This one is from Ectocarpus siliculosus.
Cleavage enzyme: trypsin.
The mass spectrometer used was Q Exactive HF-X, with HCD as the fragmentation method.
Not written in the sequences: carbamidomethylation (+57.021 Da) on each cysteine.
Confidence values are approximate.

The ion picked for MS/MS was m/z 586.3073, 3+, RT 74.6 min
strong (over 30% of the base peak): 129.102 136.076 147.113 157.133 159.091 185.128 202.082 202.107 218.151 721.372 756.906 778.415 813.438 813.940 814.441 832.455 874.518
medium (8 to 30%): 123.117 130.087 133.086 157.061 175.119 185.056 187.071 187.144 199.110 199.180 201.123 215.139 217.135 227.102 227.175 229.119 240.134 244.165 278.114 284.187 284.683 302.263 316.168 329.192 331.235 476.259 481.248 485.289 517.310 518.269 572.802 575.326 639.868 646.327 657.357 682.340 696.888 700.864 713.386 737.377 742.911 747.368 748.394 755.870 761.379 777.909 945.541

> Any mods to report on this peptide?
No, none to report.

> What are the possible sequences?
SNYNFEKPFLWLAK
Confidence in the match: 0.99
Other contenders: none

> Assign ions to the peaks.
129.102 = y1-H2O | 130.087 = y1-NH3 | 136.076 = immonium Y | 147.113 = y1 | 159.091 = immonium W | 185.056 = b2-NH3 | 201.123 = y2-NH3 | 202.082 = b2 | 218.151 = y2 | 331.235 = y3 | 517.310 = y4 | 639.868 = y10²⁺ | 696.888 = y11²⁺ | 761.379 = b12-H2O²⁺ | 778.415 = y12²⁺ | 874.518 = y7

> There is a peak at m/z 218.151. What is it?
The annotation at m/z 218.151 is y2, which stands for the last 2 residues (AK), charge 1+.